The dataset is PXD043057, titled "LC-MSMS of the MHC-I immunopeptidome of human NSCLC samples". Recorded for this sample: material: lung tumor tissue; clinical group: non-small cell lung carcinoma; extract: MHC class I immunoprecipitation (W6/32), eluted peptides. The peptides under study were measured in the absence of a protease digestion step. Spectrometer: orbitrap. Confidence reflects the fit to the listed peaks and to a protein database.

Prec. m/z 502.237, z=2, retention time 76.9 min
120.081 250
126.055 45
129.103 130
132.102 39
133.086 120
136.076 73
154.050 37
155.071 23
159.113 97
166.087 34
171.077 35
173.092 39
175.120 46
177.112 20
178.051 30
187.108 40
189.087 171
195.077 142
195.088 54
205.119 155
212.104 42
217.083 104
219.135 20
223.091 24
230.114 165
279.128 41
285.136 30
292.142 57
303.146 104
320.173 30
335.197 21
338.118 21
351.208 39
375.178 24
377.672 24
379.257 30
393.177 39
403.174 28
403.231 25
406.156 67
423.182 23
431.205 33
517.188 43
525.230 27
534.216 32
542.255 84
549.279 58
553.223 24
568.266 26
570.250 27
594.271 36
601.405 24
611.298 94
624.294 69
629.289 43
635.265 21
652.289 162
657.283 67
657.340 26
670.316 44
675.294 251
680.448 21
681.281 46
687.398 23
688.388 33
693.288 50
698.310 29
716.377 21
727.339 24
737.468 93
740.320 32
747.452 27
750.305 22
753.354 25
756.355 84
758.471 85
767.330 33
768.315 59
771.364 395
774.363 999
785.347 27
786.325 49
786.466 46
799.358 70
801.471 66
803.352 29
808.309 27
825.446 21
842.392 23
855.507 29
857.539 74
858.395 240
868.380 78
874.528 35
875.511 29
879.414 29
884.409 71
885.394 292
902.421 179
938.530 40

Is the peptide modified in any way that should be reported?
No, nothing to report.

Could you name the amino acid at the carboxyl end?
Valine [V].

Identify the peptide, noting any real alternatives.
- TQYRCFSV, probability 0.99

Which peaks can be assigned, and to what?
y2 205.119, y5 611.298, y6 774.363, y7 902.421, b2 230.114, b3 393.177, b4 549.279, b5 652.289, b6 799.358, y2-H2O 187.108, y5-NH3 594.271, y6-H2O 756.355, y7-H2O 884.409, y7-NH3 885.394, b2-H2O 212.104, b5-NH3 635.265, b7-H2O 868.380, a5 624.294, a6 771.364, CFS internal 338.118, YRC internal 423.182, YRCF internal 570.250, immonium F 120.081, immonium Y 136.076